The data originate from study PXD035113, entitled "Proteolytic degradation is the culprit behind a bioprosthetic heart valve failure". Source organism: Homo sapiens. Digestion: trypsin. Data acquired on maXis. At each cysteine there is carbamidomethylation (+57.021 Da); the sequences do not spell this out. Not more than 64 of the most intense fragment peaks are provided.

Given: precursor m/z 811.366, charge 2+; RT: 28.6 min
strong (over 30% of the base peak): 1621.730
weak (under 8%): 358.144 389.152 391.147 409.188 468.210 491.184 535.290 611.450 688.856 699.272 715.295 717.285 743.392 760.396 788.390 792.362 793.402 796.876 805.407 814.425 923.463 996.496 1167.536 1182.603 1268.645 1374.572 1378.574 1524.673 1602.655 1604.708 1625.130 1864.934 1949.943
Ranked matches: {"PPMEEDYPQFGSPK": "highly likely"}
Elemental formula: C73H104N16O24S
Monoisotopic mass: 1620.7130 Da
Explained intensity: 72%
Bonds covered: 6 of 13
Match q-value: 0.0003
Source protein: Alpha-2-antiplasmin (SERPINF2, P08697)
Organism: Homo sapiens
Residues the ladder does not order: P2-E4, E5-D6, P8-Q9, F10-S12, P13-K14
Matched peaks:
y5	535.290
b6	699.272
y7	760.396
y8	923.463
y10	1167.536
b12	1378.574
y13	1524.673
precursor	1621.730